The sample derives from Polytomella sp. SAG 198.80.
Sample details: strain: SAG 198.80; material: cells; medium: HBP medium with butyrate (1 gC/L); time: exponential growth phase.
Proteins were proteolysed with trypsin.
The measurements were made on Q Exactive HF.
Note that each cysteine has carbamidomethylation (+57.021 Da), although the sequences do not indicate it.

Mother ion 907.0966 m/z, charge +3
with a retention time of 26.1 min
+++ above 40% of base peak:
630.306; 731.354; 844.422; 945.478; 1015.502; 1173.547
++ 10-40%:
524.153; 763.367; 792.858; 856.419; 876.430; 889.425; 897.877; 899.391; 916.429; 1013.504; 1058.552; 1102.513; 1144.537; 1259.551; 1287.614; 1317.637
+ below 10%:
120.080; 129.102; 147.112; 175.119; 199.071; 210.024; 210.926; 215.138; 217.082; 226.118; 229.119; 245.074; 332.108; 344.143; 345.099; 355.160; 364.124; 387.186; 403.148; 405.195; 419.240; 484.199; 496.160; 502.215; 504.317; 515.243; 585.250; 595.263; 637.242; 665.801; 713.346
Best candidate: KIAESNSDAVEDASEDLTLTPQEEK
Estimated probability: 90%
PTMs: none; Formula: C112H183N29O49
Ion assignments:
mz,ion
129.102,y1-H2O
147.112,y1
199.071,internal ES-H2O
215.138,internal LT
217.082,internal ES
226.118,internal PQ
245.074,internal ED
332.108,internal SED
344.143,internal VED
355.160,internal PQE
387.186,y3-H2O
405.195,y3
484.199,internal PQEE
515.243,y4-H2O
630.306,y5
665.801,b13^2
713.346,b7-NH3
731.354,y6
844.422,y7
899.391,b9-NH3
916.429,b9
945.478,y8
1015.502,b10
1058.552,y9
1144.537,b11
1259.551,b12